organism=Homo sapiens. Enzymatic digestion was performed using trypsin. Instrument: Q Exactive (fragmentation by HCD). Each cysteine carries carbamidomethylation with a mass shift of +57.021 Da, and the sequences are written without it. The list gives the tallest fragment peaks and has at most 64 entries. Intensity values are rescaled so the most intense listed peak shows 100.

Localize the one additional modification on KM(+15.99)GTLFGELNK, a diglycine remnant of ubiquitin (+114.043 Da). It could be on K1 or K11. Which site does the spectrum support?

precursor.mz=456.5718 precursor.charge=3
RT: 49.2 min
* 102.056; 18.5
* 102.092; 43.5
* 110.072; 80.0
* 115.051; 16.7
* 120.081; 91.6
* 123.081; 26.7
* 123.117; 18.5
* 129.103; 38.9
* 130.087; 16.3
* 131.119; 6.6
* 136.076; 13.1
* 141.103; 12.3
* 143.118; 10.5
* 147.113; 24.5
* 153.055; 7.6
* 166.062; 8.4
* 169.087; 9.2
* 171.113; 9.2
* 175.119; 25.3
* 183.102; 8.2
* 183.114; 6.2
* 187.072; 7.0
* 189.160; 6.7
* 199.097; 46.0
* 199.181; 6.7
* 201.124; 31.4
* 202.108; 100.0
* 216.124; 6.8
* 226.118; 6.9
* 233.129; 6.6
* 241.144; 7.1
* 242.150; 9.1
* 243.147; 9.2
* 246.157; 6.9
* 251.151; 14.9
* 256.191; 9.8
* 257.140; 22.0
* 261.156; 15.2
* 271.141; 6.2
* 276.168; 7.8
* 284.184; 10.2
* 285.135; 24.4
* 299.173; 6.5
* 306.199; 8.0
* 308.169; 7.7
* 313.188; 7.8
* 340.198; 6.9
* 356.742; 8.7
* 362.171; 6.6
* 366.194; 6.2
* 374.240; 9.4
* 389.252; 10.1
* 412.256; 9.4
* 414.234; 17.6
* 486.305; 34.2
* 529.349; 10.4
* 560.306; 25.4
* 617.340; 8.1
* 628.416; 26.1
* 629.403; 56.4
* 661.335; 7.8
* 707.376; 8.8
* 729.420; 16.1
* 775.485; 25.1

Modification site K1, peptide K(+114.04)M(+15.99)GTLFGELNK. Modification at K1 explains y(1) at 147.113, y(3) at 374.240 and y(5) at 560.306; modification at K11 does not.

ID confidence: 99%
Ion assignments: immonium F = 120.081, y(1)-H2O = 129.103, y(5) = 560.306, y(1) = 147.113, immonium E = 102.056, y(1)-NH3 = 130.087, y(2) = 261.156, y(3) = 374.240, y(2)-H2O = 243.147, y(6) = 707.376, b(5) = 661.335